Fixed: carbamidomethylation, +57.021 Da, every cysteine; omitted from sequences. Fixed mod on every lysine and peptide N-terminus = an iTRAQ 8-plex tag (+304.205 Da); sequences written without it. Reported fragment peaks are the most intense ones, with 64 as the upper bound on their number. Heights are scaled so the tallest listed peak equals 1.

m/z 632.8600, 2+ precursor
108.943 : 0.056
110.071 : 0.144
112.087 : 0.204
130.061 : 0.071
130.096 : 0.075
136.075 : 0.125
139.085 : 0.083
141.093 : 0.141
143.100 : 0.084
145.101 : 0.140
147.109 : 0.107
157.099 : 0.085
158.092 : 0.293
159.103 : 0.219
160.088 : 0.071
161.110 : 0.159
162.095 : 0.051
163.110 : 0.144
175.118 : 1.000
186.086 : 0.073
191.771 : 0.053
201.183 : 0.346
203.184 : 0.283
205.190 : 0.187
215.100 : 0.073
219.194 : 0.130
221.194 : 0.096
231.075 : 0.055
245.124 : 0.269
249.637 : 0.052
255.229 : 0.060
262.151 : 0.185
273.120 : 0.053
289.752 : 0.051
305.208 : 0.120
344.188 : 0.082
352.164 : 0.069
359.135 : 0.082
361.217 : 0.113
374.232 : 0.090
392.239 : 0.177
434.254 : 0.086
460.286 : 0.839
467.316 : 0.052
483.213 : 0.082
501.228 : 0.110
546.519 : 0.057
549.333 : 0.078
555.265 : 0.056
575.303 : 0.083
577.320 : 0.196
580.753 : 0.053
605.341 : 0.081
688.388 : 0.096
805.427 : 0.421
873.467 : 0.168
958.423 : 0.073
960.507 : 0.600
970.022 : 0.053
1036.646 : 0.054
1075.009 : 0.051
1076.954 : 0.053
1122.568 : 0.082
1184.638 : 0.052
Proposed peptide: SGQLDVVSR, probability 99%
Chemical formula: C46[13C]7H93N16[15N]O18; Protein match: ATP-dependent Clp protease proteolytic subunit (PTTT1_LOCUS48121, A0A8J9X9F4); Residues: 24-32; Taxon: Phaeodactylum tricornutum; Observed mass: 1263.705 Da; Residues whose order the peaks leave open: G2-Q3
Ions assigned:
108.943 : 0.056 <?>
110.071 : 0.144 <?>
112.087 : 0.204 <imm(R-17)>
130.061 : 0.071 <?>
130.096 : 0.075 <?>
136.075 : 0.125 <?>
139.085 : 0.083 <?>
141.093 : 0.141 <?>
143.100 : 0.084 <?>
145.101 : 0.140 <?>
147.109 : 0.107 <?>
157.099 : 0.085 <?>
158.092 : 0.293 <y1-17>
159.103 : 0.219 <?>
160.088 : 0.071 <?>
161.110 : 0.159 <?>
162.095 : 0.051 <?>
163.110 : 0.144 <?>
175.118 : 1.000 <y1>
186.086 : 0.073 <int(GQ)>
191.771 : 0.053 <?>
201.183 : 0.346 <?>
203.184 : 0.283 <?>
205.190 : 0.187 <?>
215.100 : 0.073 <int(DV)>
219.194 : 0.130 <?>
221.194 : 0.096 <?>
231.075 : 0.055 <?>
245.124 : 0.269 <y2-17>
249.637 : 0.052 <?>
255.229 : 0.060 <?>
262.151 : 0.185 <y2>
273.120 : 0.053 <?>
289.752 : 0.051 <?>
305.208 : 0.120 <tag ion>
344.188 : 0.082 <y3-17>
352.164 : 0.069 <?>
359.135 : 0.082 <?>
361.217 : 0.113 <y3>
374.232 : 0.090 <?>
392.239 : 0.177 <b1>
434.254 : 0.086 <?>
460.286 : 0.839 <y4>
467.316 : 0.052 <?>
483.213 : 0.082 <?>
501.228 : 0.110 <?>
546.519 : 0.057 <?>
549.333 : 0.078 <a3>
555.265 : 0.056 <?>
575.303 : 0.083 <y5>
577.320 : 0.196 <b3>
580.753 : 0.053 <?>
605.341 : 0.081 <?>
688.388 : 0.096 <y6>
805.427 : 0.421 <b5>
873.467 : 0.168 <y8>
958.423 : 0.073 <?>
960.507 : 0.600 <?>
970.022 : 0.053 <?>
1036.646 : 0.054 <?>
1075.009 : 0.051 <?>
1076.954 : 0.053 <?>
1122.568 : 0.082 <?>
1184.638 : 0.052 <?>

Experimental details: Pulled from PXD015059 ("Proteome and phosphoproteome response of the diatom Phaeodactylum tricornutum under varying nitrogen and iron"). Sample origin: Phaeodactylum tricornutum. Digestion was done with trypsin. Instrument used: LTQ Orbitrap Velos.